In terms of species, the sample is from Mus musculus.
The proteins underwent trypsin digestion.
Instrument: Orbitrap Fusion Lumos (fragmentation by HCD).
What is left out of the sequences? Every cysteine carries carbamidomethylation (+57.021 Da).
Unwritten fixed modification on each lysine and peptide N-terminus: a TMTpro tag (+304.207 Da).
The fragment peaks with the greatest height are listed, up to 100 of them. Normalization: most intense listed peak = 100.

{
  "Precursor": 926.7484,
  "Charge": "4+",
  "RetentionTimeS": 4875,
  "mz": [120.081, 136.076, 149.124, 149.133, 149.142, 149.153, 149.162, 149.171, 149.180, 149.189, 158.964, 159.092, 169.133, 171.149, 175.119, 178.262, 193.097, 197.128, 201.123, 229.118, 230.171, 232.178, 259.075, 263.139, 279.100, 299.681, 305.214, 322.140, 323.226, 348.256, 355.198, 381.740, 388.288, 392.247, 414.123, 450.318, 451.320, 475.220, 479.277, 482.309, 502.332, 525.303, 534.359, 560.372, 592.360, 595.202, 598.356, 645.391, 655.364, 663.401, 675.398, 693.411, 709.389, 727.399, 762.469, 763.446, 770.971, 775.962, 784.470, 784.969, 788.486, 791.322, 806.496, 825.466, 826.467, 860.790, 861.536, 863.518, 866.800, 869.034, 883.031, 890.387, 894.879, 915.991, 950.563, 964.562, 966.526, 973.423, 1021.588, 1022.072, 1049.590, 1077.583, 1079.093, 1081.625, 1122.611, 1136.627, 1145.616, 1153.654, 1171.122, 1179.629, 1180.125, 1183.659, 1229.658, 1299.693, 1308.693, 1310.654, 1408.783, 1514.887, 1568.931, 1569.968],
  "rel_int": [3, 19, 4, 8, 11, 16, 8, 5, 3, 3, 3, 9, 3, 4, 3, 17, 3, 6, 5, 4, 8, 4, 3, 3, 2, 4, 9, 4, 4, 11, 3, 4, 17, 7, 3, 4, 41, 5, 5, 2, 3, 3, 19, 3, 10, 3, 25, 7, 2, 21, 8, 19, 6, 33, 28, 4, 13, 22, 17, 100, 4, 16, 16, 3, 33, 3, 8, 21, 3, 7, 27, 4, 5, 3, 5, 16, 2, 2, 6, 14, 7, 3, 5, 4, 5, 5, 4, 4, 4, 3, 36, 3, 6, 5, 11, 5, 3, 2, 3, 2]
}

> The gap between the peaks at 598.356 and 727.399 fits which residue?
The residue matching the gap of 129.043 is glutamate (E), residue mass 129.043.

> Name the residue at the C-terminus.
Residue: lysine (K).

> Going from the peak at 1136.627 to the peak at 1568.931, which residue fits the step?
The residue mass of lysine (K) with a TMTpro tag is 432.302, which matches the gap of 432.304.

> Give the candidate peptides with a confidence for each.
SSITLGWSKPVYDGGSDVTGYVVEM[+15.9949]K
Est. probability: 99%

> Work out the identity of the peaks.
* 451.320 = y1
* 598.356 = y2
* 299.681 = y2^2
* 727.399 = y3
* 826.467 = y4
* 1145.616 = y7
* 392.247 = b1
* 479.277 = b2
* 592.360 = b3
* 693.411 = b4
* 806.496 = b5
* 863.518 = b6
* 1049.590 = b7
* 1136.627 = b8
* 1568.931 = b9
* 784.969 = b9^2
* 883.031 = b11^2
* 964.562 = b12^2
* 1022.072 = b13^2
* 1079.093 = b15^2
* 1122.611 = b16^2
* 1180.125 = b17^2
* 1229.658 = b18^2
* 1308.693 = b20^2
* 534.359 = y2-64
* 663.401 = y3-64
* 709.389 = y3-18
* 355.198 = y3-18^2
* 762.469 = y4-64
* 861.536 = y5-64
* 1081.625 = y7-64
* 675.398 = b4-18
* 788.486 = b5-18
* 775.962 = b9-18^2
* 1171.122 = b17-18^2
* 1299.693 = b20-18^2
* 169.133 = int(PV-28)
* 197.128 = int(PV)
* 201.123 = int(SI)
* 229.118 = int(VE)
* 263.139 = int(VY)
* 279.100 = int(YD)
* 322.140 = int(TGY)
* 475.220 = int(PVYD)
* 763.446 = int(GWSK)
* 136.076 = immonium Y
* 159.092 = immonium W
* 305.214 = cleaved tag

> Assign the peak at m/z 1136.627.
m/z: 1136.627 | Ion: b8 | Description: the first 8 residues (SSITLGWS), charge 1+

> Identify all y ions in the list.
y1, y2, y3, y4 and y7.